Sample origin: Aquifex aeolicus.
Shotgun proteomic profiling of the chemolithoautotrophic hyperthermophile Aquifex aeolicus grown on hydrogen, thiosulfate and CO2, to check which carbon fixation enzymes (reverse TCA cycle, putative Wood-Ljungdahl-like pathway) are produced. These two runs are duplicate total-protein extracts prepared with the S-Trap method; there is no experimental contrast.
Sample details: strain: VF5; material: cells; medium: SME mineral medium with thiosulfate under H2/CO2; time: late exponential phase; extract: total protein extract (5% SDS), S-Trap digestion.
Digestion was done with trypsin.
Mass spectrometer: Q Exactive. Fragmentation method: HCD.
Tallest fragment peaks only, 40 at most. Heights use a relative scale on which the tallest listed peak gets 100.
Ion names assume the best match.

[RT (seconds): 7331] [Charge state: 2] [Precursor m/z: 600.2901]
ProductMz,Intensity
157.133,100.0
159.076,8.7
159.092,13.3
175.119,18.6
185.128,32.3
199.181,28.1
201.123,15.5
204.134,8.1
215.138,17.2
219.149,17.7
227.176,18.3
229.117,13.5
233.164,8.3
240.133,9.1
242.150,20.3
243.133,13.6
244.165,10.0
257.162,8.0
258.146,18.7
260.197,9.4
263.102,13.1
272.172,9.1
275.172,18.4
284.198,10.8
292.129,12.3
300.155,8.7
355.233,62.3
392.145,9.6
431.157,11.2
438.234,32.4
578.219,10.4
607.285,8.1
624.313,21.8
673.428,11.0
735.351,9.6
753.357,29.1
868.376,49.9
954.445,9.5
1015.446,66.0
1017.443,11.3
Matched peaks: 275.172 (y2 +QK) | 438.234 (y3 +Y) | 624.313 (y4 +W) | 753.357 (y5 +E) | 868.376 (y6 +D) | 1015.446 (y7 +F) | 185.128 (b2 +AL) | 257.162 (y2-H2O) | 258.146 (y2-NH3) | 607.285 (y4-NH3) | 735.351 (y5-H2O) | 157.133 (a2) | 263.102 (int FD) | 292.129 (int YQ) | 392.145 (int FDE) | 431.157 (int DEW) | 578.219 (int FDEW) | 159.092 (immonium W)
Suggested sequence: ALFDEWYQK [almost certain, 99%]
Chemical formula: C58H78N12O16; Calculated mass: 1198.5659 Da; Precursor error: -0.2 ppm; Bonds covered: 6 of 8; Protein match: DUF2267 domain-containing protein (aq_888, O67038); Location: 5-13; Species: Aquifex aeolicus; Order not shown by the fragments: A1-L2, Q8-K9